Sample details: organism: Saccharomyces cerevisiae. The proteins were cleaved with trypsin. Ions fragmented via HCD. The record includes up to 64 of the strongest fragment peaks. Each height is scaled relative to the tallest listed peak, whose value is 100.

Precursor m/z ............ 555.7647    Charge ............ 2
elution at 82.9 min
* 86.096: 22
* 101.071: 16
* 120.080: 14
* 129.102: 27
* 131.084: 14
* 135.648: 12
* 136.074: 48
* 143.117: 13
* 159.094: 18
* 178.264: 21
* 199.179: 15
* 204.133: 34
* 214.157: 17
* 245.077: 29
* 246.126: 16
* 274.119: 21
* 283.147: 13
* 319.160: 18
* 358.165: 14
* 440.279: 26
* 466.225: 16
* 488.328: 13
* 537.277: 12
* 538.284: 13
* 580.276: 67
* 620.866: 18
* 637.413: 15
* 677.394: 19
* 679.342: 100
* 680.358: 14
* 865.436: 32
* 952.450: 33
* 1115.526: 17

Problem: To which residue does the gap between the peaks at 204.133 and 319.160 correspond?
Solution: That is a gap of 115.027, so it matches aspartate (D) (residue mass 115.027).

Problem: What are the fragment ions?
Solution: [(204.133, "y_2 +GK"), (319.160, "y_3 +D"), (466.225, "y_4 +F"), (580.276, "y_5 +N"), (679.342, "y_6 +V"), (865.436, "y_7 +W"), (952.450, "y_8 +S"), (129.102, "y_1-H2O"), (131.084, "a_2"), (274.119, "SW internal"), (120.080, "immonium F"), (159.094, "immonium W")]

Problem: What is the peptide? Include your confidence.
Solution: GTSWVNFDGK (secure, 99%)

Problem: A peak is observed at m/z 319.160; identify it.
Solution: Peak m/z 319.160 -> y_3: the last 3 residues (DGK), charge 1+.